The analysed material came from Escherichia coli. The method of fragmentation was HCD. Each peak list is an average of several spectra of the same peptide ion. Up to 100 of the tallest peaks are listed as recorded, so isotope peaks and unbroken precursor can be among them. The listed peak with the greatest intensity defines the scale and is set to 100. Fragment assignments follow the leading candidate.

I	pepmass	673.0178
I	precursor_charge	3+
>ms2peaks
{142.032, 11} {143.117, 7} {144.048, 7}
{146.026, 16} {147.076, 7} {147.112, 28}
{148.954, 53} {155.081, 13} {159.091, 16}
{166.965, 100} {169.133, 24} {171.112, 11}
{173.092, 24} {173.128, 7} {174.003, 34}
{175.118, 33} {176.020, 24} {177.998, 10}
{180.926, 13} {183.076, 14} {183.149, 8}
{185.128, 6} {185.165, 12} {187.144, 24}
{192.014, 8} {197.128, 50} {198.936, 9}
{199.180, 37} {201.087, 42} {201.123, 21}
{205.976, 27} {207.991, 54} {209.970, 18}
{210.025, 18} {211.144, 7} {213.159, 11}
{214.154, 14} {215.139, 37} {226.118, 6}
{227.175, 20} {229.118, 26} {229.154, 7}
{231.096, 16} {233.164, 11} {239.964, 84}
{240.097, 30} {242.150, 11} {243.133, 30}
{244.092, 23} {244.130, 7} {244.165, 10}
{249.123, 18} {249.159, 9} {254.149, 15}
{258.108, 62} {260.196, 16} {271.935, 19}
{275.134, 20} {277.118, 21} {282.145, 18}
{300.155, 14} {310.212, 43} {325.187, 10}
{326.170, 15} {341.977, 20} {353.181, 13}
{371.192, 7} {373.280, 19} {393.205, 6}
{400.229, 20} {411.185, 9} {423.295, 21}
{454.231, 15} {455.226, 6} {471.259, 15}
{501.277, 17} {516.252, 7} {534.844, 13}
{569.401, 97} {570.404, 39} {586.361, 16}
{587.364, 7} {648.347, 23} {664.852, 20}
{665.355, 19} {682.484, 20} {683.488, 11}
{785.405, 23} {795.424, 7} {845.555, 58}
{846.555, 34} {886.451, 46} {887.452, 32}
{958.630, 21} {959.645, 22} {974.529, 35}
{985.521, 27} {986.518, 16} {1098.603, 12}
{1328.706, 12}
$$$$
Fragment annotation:
| m/z | ion |
|---|---|
| 175.118 | y_1 |
| 400.229 | y_3 |
| 501.277 | y_4 |
| 648.347 | y_5 |
| 785.405 | y_6 |
| 393.205 | y_6++ |
| 886.451 | y_7 |
| 985.521 | y_8 |
| 1098.603 | y_9 |
| 1328.706 | y_11 |
| 664.852 | y_11++ |
| 201.087 | b_2 |
| 300.155 | b_3 |
| 183.076 | b_2-H2O |
| 282.145 | b_3-H2O |
| 411.185 | b_4-H2O |
| 173.092 | a_2 |
| 665.355 | y_11++ isotope |
| 887.452 | y_7 isotope |
| 986.518 | y_8 isotope |
Best candidate: EAVEFLTELVTHFTPQR (prob. 0.99)
Modified residues: none
Calculated monoisotopic mass: 2016.0316 Da
Explained intensity: 19%
Cleavages seen: 11 of 16